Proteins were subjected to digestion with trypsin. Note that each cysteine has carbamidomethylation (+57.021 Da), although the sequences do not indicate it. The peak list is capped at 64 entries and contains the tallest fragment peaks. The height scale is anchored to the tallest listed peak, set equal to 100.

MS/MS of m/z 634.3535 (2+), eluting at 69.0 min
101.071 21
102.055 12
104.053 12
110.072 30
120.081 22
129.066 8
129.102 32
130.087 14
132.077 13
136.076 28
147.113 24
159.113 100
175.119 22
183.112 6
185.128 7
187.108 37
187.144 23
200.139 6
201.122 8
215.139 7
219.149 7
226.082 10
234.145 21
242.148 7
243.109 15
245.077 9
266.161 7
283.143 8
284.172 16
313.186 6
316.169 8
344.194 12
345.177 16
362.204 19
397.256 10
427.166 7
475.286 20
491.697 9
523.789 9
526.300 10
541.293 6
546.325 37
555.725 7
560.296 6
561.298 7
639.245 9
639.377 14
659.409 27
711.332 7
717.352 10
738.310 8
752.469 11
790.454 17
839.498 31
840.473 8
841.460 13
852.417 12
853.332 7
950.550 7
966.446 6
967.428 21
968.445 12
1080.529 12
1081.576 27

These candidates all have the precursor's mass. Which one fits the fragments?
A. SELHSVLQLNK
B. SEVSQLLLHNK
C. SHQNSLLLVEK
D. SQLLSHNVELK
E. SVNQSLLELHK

Candidate E, SVNQSLLELHK. For the b and y ions, the match counts are 2 for A, 2 for B, 2 for C, 2 for D and 9 for E.

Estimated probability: 99%
Interpreted peaks:
mz,ion
101.07,Q immonium
102.06,E immonium
110.07,H immonium
129.10,y1-H2O
130.09,y1-NH3
147.11,y1
159.11,a2
187.11,b2
266.16,y2-H2O
283.14,b3-H2O
284.17,y2
397.26,y3
526.30,y4
561.30,b10++
639.38,y5
752.47,y6
839.50,y7